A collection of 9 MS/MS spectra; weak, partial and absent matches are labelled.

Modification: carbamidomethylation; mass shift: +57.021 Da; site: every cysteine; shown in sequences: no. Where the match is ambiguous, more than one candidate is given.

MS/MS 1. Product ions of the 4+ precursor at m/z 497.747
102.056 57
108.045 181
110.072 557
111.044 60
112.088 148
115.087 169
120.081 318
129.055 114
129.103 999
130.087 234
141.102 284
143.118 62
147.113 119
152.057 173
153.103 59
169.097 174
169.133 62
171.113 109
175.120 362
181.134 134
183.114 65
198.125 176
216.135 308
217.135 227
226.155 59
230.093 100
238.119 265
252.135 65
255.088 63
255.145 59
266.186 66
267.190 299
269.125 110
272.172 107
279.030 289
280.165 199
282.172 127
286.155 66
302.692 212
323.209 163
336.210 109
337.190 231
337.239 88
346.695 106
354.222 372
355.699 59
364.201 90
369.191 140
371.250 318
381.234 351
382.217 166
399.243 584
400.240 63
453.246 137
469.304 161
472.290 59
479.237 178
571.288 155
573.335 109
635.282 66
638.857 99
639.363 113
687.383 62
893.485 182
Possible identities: not identified
Measured neutral mass: 1986.959 Da

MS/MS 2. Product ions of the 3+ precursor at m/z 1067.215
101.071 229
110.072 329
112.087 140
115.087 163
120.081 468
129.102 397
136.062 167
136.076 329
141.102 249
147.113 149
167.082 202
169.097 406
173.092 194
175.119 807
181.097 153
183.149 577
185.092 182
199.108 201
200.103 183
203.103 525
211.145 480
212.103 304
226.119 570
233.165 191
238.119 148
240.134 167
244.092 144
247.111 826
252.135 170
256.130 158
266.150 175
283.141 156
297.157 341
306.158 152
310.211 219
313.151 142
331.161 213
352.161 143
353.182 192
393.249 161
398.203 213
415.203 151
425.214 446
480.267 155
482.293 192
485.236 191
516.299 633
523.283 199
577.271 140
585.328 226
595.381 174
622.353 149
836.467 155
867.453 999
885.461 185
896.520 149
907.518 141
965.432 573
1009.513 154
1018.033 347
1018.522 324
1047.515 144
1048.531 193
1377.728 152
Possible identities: unassigned
Measured neutral mass: 3198.623 Da

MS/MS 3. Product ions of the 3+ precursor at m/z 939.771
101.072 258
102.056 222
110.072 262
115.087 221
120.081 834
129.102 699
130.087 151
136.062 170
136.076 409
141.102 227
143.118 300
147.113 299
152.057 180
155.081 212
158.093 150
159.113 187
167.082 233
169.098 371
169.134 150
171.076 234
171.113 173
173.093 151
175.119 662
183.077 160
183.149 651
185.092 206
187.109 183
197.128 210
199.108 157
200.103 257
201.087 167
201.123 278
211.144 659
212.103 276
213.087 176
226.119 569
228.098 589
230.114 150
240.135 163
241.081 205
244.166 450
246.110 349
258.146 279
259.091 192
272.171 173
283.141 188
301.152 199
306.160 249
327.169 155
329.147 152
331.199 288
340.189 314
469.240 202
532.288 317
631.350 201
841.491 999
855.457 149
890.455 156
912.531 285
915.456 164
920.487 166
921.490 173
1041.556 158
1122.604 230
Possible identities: unknown
Measured neutral mass: 2816.291 Da

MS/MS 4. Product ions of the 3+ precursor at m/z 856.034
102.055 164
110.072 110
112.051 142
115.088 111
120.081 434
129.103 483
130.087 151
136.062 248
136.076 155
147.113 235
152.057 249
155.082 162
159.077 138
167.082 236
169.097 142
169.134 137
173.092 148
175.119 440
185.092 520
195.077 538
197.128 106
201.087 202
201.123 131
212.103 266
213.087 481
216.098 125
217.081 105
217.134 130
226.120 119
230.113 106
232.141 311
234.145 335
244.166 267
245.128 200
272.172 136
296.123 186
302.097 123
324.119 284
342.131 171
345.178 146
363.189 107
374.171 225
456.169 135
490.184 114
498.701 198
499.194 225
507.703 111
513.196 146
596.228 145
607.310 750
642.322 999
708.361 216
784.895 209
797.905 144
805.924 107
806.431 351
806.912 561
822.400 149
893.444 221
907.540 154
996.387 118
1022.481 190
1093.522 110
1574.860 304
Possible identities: no confident match
Measured neutral mass: 2565.080 Da

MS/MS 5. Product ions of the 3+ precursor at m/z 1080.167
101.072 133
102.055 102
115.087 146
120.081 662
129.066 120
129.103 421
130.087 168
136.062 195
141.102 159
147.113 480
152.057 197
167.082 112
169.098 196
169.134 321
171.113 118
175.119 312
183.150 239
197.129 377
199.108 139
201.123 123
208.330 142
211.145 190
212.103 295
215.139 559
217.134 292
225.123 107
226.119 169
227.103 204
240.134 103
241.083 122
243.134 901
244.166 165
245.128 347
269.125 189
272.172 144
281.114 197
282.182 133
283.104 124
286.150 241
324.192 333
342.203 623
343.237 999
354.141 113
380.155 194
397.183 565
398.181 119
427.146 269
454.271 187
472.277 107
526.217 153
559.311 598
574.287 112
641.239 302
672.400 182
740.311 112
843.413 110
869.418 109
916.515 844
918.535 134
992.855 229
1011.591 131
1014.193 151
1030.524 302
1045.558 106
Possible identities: unassigned
Measured neutral mass: 3237.479 Da

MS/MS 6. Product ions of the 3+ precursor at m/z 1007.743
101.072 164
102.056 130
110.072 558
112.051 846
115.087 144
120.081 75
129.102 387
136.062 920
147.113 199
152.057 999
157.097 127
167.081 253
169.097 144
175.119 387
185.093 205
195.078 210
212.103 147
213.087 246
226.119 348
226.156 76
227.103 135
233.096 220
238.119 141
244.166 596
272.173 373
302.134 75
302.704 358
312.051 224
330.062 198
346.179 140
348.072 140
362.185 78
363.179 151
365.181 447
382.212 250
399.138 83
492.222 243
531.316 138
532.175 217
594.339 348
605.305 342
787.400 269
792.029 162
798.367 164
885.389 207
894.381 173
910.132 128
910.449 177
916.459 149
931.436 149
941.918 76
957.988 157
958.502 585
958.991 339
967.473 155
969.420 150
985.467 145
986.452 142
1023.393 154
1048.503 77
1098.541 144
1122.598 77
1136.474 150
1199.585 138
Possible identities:
1. (pyro)-QGTM(ox)DPGAHELPGS(ph)DTEDHYSDAISSPK, probability 0.50
2. (pyro)-QGTM(ox)DPGAHELPGSDT(ph)EDHYSDAISSPK, probability 0.25
3. (pyro)-QGTM(ox)DPGAHELPGSDTEDHYS(ph)DAISSPK, probability 0.10
Measured neutral mass: 3020.207 Da
Matched peaks for the leading candidate: y1 147.113; y2 244.166; y5 531.316; y9 967.473; b5 532.175; b10 1023.393; b11 1136.474; y1-H2O 129.102; y2-H2O 226.156; y3-H2O++ 157.097; y17-H3PO4++ 894.381; b4-H2O 399.138; immonium Q 101.072; immonium E 102.056; immonium H 110.072

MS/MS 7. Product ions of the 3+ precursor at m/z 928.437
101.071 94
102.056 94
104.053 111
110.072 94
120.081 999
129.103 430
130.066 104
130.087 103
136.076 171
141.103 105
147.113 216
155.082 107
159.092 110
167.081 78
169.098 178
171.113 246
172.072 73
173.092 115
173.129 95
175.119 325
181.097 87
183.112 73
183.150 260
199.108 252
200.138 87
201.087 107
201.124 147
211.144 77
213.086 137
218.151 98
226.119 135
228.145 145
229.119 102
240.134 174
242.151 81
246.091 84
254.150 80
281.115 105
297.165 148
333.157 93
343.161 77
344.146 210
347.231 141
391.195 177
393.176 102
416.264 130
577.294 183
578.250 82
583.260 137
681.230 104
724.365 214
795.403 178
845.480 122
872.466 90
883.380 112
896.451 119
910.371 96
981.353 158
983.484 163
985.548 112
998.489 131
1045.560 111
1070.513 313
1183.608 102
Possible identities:
1. RAS(ph)SSANGVMNINDLEAQGTDLQIAK, probability 0.30
2. RASSS(ph)ANGVMNINDLEAQGTDLQIAK, probability 0.15
3. RASS(ph)SANGVMNINDLEAQGTDLQIAK, probability 0.15
Measured neutral mass: 2782.289 Da
Matched peaks for the leading candidate: y1 147.113; y2 218.151; y8 845.480; b2 228.145; b9 910.371; y1-H2O 129.103; y1-NH3 130.087; y2-H2O 200.138; y2-NH3 201.124; b3-H3PO4 297.165; immonium Q 101.071; immonium E 102.056; immonium M 104.053

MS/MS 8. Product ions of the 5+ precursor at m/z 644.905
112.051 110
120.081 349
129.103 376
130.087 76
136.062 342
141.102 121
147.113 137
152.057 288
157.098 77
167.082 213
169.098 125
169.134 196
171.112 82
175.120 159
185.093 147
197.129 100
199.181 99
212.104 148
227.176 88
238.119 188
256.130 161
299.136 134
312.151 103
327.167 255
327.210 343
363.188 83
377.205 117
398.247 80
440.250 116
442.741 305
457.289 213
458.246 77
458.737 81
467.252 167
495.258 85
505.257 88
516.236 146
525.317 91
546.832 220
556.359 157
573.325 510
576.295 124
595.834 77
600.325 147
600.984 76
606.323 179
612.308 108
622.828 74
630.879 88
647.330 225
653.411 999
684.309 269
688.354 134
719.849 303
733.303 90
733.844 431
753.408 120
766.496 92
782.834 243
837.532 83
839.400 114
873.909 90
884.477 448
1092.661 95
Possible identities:
1. NS(ph)MRPATESREGS(ph)VPNSPAPSAALPVGRPK, probability 0.25
2. NS(ph)MRPATES(ph)REGSVPNSPAPSAALPVGRPK, probability 0.20
3. NS(ph)MRPAT(ph)ESREGSVPNSPAPSAALPVGRPK, probability 0.15
4. NSMRPAT(ph)ESREGS(ph)VPNSPAPSAALPVGRPK, probability 0.10
Measured neutral mass: 3219.489 Da
Matched peaks for the leading candidate: y1 147.113; y4 457.289; y5 556.359; y6 653.411; y6++ 327.210; y7 766.496; y8 837.532; y11 1092.661; y11++ 546.832; y13++ 630.879; y1-H2O 129.103; y1-NH3 130.087; b13-H3PO4++ 733.303; b14-H3PO4++ 782.834; internal SPA-H2O 238.119; internal SPA 256.130; internal PNS 299.136; internal APSA 327.167; internal PSAAL 440.250; internal PAPSAA 495.258

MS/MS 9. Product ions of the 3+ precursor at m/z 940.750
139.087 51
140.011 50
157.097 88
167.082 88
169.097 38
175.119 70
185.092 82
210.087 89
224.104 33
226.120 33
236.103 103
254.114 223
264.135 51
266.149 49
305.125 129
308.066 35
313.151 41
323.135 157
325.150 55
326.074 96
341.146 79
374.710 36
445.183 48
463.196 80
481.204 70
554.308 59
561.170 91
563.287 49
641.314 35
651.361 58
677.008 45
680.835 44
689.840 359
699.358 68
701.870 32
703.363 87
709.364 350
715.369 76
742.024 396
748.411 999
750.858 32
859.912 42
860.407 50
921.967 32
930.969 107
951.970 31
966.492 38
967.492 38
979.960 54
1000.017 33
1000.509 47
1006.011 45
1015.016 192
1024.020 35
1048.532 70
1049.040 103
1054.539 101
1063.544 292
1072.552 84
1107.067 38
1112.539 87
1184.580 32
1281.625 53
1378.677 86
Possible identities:
1. ASS(ph)PSSPPAGGSTGVSSARPSS(ph)PPPPGGAR, probability 0.40
2. ASS(ph)PSSPPAGGSTGVS(ph)SARPSSPPPPGGAR, probability 0.10
3. ASS(ph)PSSPPAGGSTGVSSARPS(ph)SPPPPGGAR, probability 0.10
4. AS(ph)SPSSPPAGGSTGVSSARPSS(ph)PPPPGGAR, probability 0.10
Measured neutral mass: 2819.228 Da
Matched peaks for the leading candidate: y1 175.119; y6 554.308; y7 651.361; y8 748.411; y8++ 374.710; y15++ 750.858; y21++ 979.960; y24++ 1112.539; b3 326.074; y15-H3PO4++ 701.870; y21-H3PO4++ 930.969; y22-H3PO4++ 966.492; y23-H3PO4++ 1015.016; y24-H3PO4++ 1063.544; y25-H3PO4++ 1107.067; b3-H2O 308.066; b4-H3PO4 325.150; internal PAG 226.120; internal PPA 266.149

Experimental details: Biological source: Neurospora crassa. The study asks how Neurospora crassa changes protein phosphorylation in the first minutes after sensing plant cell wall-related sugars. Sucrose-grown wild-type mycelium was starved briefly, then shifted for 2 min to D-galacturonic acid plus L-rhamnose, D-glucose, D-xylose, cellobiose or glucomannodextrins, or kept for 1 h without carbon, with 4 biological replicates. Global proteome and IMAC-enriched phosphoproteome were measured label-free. Proteins were subjected to digestion with trypsin. Data acquired on Q Exactive.